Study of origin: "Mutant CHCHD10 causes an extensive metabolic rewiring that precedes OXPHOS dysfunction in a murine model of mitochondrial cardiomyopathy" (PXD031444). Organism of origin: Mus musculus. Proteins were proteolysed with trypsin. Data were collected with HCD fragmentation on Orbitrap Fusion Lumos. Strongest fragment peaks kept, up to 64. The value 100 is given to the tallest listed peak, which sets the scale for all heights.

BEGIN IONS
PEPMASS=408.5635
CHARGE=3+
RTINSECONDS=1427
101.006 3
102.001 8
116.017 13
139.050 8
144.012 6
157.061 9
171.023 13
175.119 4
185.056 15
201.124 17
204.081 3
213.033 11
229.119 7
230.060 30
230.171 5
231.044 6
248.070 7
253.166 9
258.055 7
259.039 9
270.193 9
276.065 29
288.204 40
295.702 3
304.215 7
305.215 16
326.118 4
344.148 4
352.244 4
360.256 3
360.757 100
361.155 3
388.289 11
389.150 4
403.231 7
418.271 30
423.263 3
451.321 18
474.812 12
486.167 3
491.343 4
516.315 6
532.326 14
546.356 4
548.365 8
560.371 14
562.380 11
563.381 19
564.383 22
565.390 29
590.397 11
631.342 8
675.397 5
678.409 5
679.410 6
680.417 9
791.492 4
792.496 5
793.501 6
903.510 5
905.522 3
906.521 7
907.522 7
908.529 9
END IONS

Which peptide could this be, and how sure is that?
C[+57.0215]DIDIRK[+304.2071]
Assignment confidence: confident
Other candidates: -

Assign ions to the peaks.
248.070 a2 | 258.055 b2-H2O | 276.065 b2 | 295.702 y2-NH3++ | 304.215 y2++ | 305.215 whole tag | 344.148 internal DID | 352.244 y3-NH3++ | 360.757 y3++ | 361.155 a3 | 389.150 b3 | 418.271 y4++ | 451.321 y1 | 474.812 y5++ | 486.167 b4-H2O | 532.326 y6++ | 590.397 y2-NH3

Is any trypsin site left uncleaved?
Missed cleavages: 1; C-terminal to R6.

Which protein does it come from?
Actin, alpha skeletal muscle (Acta1, P68134), residues 287 to 293 (other genes whose proteins hold it: 4).